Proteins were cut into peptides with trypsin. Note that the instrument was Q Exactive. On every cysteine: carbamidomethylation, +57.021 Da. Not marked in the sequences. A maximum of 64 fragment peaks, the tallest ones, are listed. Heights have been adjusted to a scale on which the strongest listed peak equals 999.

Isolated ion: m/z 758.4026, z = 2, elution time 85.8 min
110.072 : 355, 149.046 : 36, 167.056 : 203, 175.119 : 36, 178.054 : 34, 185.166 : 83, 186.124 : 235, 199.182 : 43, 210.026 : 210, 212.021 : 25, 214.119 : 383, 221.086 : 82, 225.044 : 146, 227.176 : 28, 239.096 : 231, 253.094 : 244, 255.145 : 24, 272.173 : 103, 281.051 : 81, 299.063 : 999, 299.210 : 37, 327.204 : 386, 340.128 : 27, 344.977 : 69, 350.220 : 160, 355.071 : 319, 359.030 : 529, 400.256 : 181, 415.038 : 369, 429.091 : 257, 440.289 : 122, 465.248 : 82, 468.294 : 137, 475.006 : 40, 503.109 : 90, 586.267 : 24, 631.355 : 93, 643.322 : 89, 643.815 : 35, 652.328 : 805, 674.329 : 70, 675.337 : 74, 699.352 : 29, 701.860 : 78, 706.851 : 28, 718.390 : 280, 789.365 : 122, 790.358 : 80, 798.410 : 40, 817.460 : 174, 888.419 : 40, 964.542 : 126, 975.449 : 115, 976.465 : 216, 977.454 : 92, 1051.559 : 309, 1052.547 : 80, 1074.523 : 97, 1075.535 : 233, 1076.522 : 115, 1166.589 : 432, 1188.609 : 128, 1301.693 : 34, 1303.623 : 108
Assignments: 175.119 -> y1+, 272.173 -> y2+, 468.294 -> y4+, 631.355 -> y5+, 718.390 -> y6+, 817.460 -> y7+, 964.542 -> y8+, 1051.559 -> y9+, 1166.589 -> y10+, 652.328 -> y11++, 701.860 -> y12++, 350.220 -> b3+, 465.248 -> b4+, 699.352 -> b6+, 798.410 -> b7+, 255.145 -> y2-NH3+, 643.322 -> y11-H2O++, 643.815 -> y11-NH3++, 185.166 -> a2+, 340.128 -> int(HDS), 110.072 -> immonium H
Plausible peptides:
1. LVHDSFVSYPVPR - 99%
Modified residues: none | Theoretical neutral mass: 1514.7882 Da | Mass error: +1.6 ppm | Intensity explained: 33% | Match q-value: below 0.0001 | Neutral mass: 1514.791 Da | Order not fixed by the main ion series: P10-V11
Likely interfering peptide: NVLIVSVDGGCPGVK, charge 2, m/z 757.41; its peaks: 214.119 -> b2+, 327.204 -> b3+, 400.256 -> y4+, 440.289 -> b4+, 674.329 -> y7+, 1074.523 -> y11+